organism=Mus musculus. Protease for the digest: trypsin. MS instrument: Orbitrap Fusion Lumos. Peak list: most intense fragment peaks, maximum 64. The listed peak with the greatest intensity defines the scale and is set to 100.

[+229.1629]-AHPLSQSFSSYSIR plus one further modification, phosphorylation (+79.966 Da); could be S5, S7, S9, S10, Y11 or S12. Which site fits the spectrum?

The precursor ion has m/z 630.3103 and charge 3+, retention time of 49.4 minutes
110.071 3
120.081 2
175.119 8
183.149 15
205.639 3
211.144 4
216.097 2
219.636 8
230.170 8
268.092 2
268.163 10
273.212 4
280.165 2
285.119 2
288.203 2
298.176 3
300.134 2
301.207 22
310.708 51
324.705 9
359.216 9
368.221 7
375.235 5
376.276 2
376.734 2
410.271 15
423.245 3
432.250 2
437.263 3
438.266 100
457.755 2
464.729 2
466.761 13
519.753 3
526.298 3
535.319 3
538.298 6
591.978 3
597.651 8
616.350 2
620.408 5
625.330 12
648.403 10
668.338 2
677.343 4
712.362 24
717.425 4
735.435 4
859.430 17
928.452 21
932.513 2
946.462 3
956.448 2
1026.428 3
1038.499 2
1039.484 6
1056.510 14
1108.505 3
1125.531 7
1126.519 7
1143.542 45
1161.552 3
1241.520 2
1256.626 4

The modification lies on S7, hence [+229.1629]-AHPLSQS[+79.9663]FSSYSIR. A modification at S7 accounts for b5^2+ at 368.221, b5 at 735.435 and y8 at 1026.428, whereas one at S5 does not. ion(s): y6 at 712.362 and y7 at 859.430 | fits: S7 | does not fit: S9. y5 at 625.330, y6 at 712.362 and y7 at 859.430: consistent with S7, not with S10.

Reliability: almost certain, 99%
Fragment matches: {"b2": 438.266, "y10-H3PO4": 1143.542, "y6": 712.362, "b1": 301.207, "y8-H3PO4": 928.452, "y7": 859.430, "a2": 410.271, "int(PL-CO)": 183.149, "y9-H3PO4": 1056.510, "b7-H3PO4^2+": 466.761, "y5": 625.330, "b3^2+": 268.163, "b4": 648.403, "b4^2+": 324.705, "b5-H2O^2+": 359.216, "precursor-H3PO4^3+": 597.651, "whole tag": 230.170, "y1": 175.119, "b2^2+": 219.636, "b5^2+": 368.221, "y4": 538.298, "a4": 620.408, "y3": 375.235, "int(PL)": 211.144, "y12-H3PO4^2+": 677.343, "b5-H2O": 717.425, "b5": 735.435, "a1": 273.212, "y11-H3PO4": 1256.626, "int(PLS)": 298.176, "b3": 535.319, "y8": 1026.428, "b6-H2O^2+": 423.245, "immonium H": 110.071, "y8-H3PO4^2+": 464.729, "int(PLS-H2O)": 280.165, "immonium F": 120.081, "y10": 1241.520, "y2": 288.203, "int(SQ)": 216.097, "b7-H3PO4": 932.513, "b6^2+": 432.250}